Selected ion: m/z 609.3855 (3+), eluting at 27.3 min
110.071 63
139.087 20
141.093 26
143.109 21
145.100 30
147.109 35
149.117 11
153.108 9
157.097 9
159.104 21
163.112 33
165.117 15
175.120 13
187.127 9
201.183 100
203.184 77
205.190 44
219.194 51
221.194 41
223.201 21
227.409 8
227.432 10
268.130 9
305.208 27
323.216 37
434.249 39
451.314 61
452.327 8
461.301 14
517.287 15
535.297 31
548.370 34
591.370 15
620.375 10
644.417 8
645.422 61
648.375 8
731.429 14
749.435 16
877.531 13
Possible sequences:
1) (+304.21)-ETITK(+304.21)PPK(+304.21) - confident, 99%
Chemical formula: C62[13C]21H144N19[15N]3O22
Intensity explained: 31%
Bond coverage: 7 of 7
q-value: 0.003
Neutral mass: 1825.135 Da
Ion assignments:
y3^2: 323.22
b1: 434.25
y1: 451.31
b2-18: 517.29
b2: 535.30
y2: 548.37
b5^2: 591.37
y3: 645.42
b3: 648.38
b4-18: 731.43
b4: 749.44

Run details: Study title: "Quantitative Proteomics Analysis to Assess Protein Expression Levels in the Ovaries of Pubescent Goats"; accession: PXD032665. The sample material stems from Capra hircus. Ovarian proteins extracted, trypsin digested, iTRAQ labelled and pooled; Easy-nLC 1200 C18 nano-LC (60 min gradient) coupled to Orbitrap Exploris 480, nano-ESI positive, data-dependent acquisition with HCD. The sample: strain: Anhui white goat; material: ovary; itraq mix: prepubertal and pubertal ovaries. The proteins underwent trypsin digestion.